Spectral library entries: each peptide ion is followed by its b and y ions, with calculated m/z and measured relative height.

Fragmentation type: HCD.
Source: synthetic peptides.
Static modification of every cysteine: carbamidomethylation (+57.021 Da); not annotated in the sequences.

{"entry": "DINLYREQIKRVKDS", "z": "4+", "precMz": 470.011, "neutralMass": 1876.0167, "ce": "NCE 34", "msms": [[106.0499,24,"y1"],[221.0768,4,"y2"],[229.1183,16,"b2"],[343.1612,4,"b3"],[420.2457,4,"y10^3+"],[423.2638,2,"y7^2+"],[474.6002,16,"y11^3+"],[510.2913,6,"b12^3+"],[512.2949,28,"y12^3+"],[550.3091,100,"y13^3+"],[591.3320,8,"b14^3+"],[604.3413,2,"y5"],[629.8649,4,"y10^2+"],[711.3966,28,"y11^2+"],[732.4363,2,"y6"],[767.9387,6,"y12^2+"]]}

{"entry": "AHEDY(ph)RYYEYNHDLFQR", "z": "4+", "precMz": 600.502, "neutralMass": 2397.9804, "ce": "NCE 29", "msms": [[175.1190,18,"y1"],[209.1033,94,"b2"],[303.1775,7,"y2"],[338.1459,6,"b3"],[408.2116,42,"y6^2+"],[450.2459,41,"y3"],[453.1729,63,"b4"],[508.1871,5,"b7^2+"],[546.7647,14,"y8^2+"],[563.3300,67,"y4"],[574.5508,12,"b12^3+"],[611.2860,7,"y9^2+"],[612.8932,50,"b13^3+"],[649.6122,100,"y13^3+"],[654.2401,29,"b9^2+"],[678.3569,78,"y5"],[687.9545,8,"y14^3+"],[730.9688,58,"y15^3+"],[735.7717,16,"b10^2+"],[792.7932,34,"b11^2+"]]}

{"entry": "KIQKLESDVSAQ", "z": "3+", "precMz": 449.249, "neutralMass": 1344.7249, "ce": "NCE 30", "msms": [[147.0764,100,"y1"],[218.1135,16,"y2"],[242.1863,6,"b2"],[370.2449,18,"b3"],[370.7369,1,"b6^2+"],[414.2529,5,"b7^2+"],[471.7664,40,"b8^2+"],[498.3398,3,"b4"],[521.3006,9,"b9^2+"],[564.8166,10,"b10^2+"],[600.3351,6,"b11^2+"],[611.4239,3,"b5"],[740.4665,5,"b6"],[827.4985,4,"b7"],[942.5255,7,"b8"],[1041.5939,2,"b9"],[1128.6259,1,"b10"]]}